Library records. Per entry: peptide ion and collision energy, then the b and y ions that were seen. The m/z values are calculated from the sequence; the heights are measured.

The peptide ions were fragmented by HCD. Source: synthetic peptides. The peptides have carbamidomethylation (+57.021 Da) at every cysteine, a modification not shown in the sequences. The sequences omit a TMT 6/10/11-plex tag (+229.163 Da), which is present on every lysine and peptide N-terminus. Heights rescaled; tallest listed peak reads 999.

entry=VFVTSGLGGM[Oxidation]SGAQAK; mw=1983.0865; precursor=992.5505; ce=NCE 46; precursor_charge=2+
"329.2386","999" [b1]; "476.3070","729" [b2]; "575.3714","330" [y3]; "376.2757","320" [y1]; "447.3128","210" [y2]
"703.4300","130" [y5]; "676.4232","110" [b4]; "820.4766","100" [b6]; "763.4551","60" [b5]; "790.4620","60" [y6]
"646.4086","50" [y4]; "933.5607","20" [b7]; "990.5822","20" [b8]; "1047.6036","20" [b9]

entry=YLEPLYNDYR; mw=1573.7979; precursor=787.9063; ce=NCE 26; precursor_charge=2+
"338.1823","999" [y2]; "1237.6302","569" [b8]; "635.3602","360" [b3]; "940.4523","250" [y7]; "393.2336","140" [b1]
"506.3176","110" [b2]; "1182.5790","110" [y9]; "845.4970","100" [b5]; "1069.4949","80" [y8]; "175.1190","70" [y1]
"1008.5604","50" [b6]; "732.4130","30" [b4]; "1400.6936","30" [b9]; "730.3155","20" [y5]; "1122.6033","20" [b7]
"453.2092","10" [y3]

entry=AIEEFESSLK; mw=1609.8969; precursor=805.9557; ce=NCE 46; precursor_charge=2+
"301.2073","999" [b1]; "543.3340","420" [b3]; "672.3766","350" [b4]; "414.2914","340" [b2]; "376.2757","270" [y1]
"489.3598","90" [y2]; "819.4450","90" [b5]; "663.4238","70" [y4]; "576.3918","60" [y3]; "948.4876","60" [b6]
"792.4664","40" [y5]; "939.5349","20" [y6]; "1035.5197","20" [b7]

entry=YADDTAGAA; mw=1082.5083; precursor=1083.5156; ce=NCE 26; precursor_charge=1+
"694.3245","999" [b4]; "994.4679","719" [b8]; "579.2976","629" [b3]; "866.4093","589" [b6]; "795.3722","380" [b5]
"923.4308","370" [b7]; "393.2336","240" [b1]; "464.2707","210" [b2]; "691.2893","20" [y8]

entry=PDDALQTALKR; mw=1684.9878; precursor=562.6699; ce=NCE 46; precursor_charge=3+
"557.2769","999" [b3]; "628.3140","629" [b4]; "175.1190","539" [y1]; "741.3980","300" [b5]; "442.2499","260" [b2]
"565.3664","160" [y8 2+]; "817.5457","130" [y5]; "945.6043","130" [y6]; "622.8798","100" [y9 2+]; "869.4566","90" [b6]
"716.4980","70" [y4]; "1058.6884","60" [y7]; "680.3933","50" [y10 2+]; "970.5043","50" [b7]; "409.2765","40" [y5 2+]
"532.3768","40" [y2]; "1129.7255","40" [y8]; "358.7527","30" [y4 2+]; "529.8478","30" [y7 2+]; "645.4609","30" [y3]
"1041.5414","30" [b8]; "1154.6255","30" [b9]; "266.6920","10" [y2 2+]

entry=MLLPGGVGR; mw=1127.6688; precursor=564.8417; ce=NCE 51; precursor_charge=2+
"361.2107","999" [b1]; "474.2948","699" [b2]; "175.1190","390" [y1]; "587.3788","340" [b3]; "542.3045","250" [y6]
"232.1404","80" [y2]; "388.2303","50" [y4]; "655.3886","50" [y7]; "741.4531","50" [b5]; "445.2518","40" [y5]
"768.4727","40" [y8]; "331.2088","30" [y3]; "328.1979","20" [y7 2+]; "798.4745","20" [b6]

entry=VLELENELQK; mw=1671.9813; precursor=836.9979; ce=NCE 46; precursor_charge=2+
"329.2386","999" [b1]; "571.3653","619" [b3]; "442.3227","380" [b2]; "376.2757","230" [y1]; "813.4919","160" [b5]
"684.4493","150" [b4]; "504.3343","140" [y2]; "927.5349","100" [b6]; "617.4184","90" [y3]; "1056.5775","60" [b7]
"746.4610","30" [y4]; "860.5039","30" [y5]; "989.5465","10" [y6]

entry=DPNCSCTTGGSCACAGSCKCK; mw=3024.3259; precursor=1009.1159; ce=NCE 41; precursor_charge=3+
"345.1971","999" [b1]; "1197.6484","250" [y6]; "536.3064","220" [y2]; "1268.6855","220" [y7]; "556.2928","210" [b3]
"803.3555","200" [b5]; "963.3862","180" [b6]; "716.3235","160" [b4]; "1064.4338","140" [b7]; "1140.6270","130" [y5]
"376.2757","120" [y1]; "1165.4816","120" [b8]; "1428.7162","120" [y8]; "893.5643","110" [y3]; "1053.5950","110" [y4]
"634.8464","100" [y7 2+]; "714.8618","100" [y8 2+]; "930.9331","100" [y13 2+]; "599.3278","90" [y6 2+]; "1279.5244","70" [b10]
"1860.8589","70" [y13]; "750.3803","60" [y9 2+]; "830.3956","50" [y10 2+]

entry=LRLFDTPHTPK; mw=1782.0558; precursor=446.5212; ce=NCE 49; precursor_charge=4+
"437.7710","999" [b5 2+]; "376.2757","310" [y1]; "473.3285","300" [y2]; "250.1813","120" [b2 2+]; "488.2949","120" [b6 2+]
"237.1679","80" [y2 2+]; "380.2576","80" [b4 2+]; "343.2543","50" [b1]; "306.7234","40" [b3 2+]; "874.5348","40" [b5]
"499.3554","20" [b2]; "574.3762","20" [y3]; "536.8213","10" [b7 2+]; "759.5079","10" [b4]

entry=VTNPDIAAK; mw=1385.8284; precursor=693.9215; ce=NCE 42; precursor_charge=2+
"329.2386","999" [b1]; "376.2757","779" [y1]; "756.4089","689" [b5]; "447.3128","669" [y2]; "544.3292","659" [b3]
"430.2863","619" [b2]; "518.3500","609" [y3]; "631.4340","549" [y4]; "843.5137","480" [y6]; "869.4930","160" [b6]
"940.5301","140" [b7]; "1058.6044","130" [y8]; "746.4610","100" [y5]; "641.3820","70" [b4]; "957.5566","70" [y7]
"1011.5672","50" [b8]; "422.2605","10" [y6 2+]

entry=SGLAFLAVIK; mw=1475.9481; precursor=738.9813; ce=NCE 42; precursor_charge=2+
"558.3448","999" [b4]; "376.2757","909" [y1]; "705.4133","879" [b5]; "487.3078","779" [b3]; "889.5345","629" [b7]
"489.3598","599" [y2]; "818.4974","569" [b6]; "374.2237","539" [b2]; "659.4653","360" [y4]; "317.2022","350" [b1]
"588.4282","320" [y3]; "988.6029","250" [b8]; "772.5494","190" [y5]; "919.6178","120" [y6]; "990.6549","80" [y7]
"460.3125","70" [y6 2+]; "1101.6869","60" [b9]; "1160.7605","30" [y9]; "1103.7390","10" [y8]

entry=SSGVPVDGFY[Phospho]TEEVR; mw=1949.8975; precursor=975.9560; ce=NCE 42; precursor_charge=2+
"461.2557","999" [b3]; "560.3242","699" [b4]; "175.1190","450" [y1]; "274.1874","450" [y2]; "1080.4398","300" [y8]
"404.2343","270" [b2]; "317.2022","250" [b1]; "403.2299","150" [y3]; "871.4723","130" [b7]; "928.4937","70" [b8]
"633.3203","60" [y5]; "756.4453","50" [b6]; "1195.4667","50" [y9]; "1391.5879","50" [y11]; "657.3769","40" [b5]
"876.3499","30" [y6]; "1075.5621","30" [b9]